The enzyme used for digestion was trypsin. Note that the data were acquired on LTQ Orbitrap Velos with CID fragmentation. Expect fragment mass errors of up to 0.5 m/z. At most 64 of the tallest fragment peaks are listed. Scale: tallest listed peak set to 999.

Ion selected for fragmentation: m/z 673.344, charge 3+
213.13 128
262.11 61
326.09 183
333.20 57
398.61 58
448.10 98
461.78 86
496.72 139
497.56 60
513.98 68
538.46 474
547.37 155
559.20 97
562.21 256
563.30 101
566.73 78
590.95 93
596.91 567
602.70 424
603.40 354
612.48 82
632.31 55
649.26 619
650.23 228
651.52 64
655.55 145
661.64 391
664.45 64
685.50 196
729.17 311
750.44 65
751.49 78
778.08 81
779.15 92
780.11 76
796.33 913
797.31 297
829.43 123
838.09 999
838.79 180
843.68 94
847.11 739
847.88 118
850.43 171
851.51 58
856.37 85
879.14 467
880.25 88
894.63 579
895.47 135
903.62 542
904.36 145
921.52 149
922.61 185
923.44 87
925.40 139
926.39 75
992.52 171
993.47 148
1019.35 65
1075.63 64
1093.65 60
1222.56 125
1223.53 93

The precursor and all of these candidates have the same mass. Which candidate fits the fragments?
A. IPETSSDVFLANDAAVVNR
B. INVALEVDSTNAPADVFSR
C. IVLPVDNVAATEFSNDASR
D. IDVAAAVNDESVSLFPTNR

C, namely IVLPVDNVAATEFSNDASR. How many b and y ions match? 2 for A, 3 for B, 19 for C and 2 for D.

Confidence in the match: very strong
Annotation:
mz,ion
213.13,b2+
262.11,y2+
326.09,b3+
333.20,y3+
398.61,y7++
448.10,y4+
496.72,b10++
513.98,y9++
538.46,b11-H2O++
547.37,b11++
562.21,y5+
563.30,y5+ isotope
602.70,b12-H2O++
632.31,y6-NH3+
649.26,y6+
650.23,y6+ isotope
685.50,b13++
729.17,b14++
751.49,b7+
796.33,y7+
797.31,y7+ isotope
843.68,b16++
847.11,y16++
850.43,b8+
851.51,b8+ isotope
879.14,b17++
903.62,y17++
921.52,b9+
922.61,b18++
925.40,y8+
926.39,y8+ isotope
992.52,b10+
1075.63,b11-H2O+
1093.65,b11+
1222.56,b12+
1223.53,b12+ isotope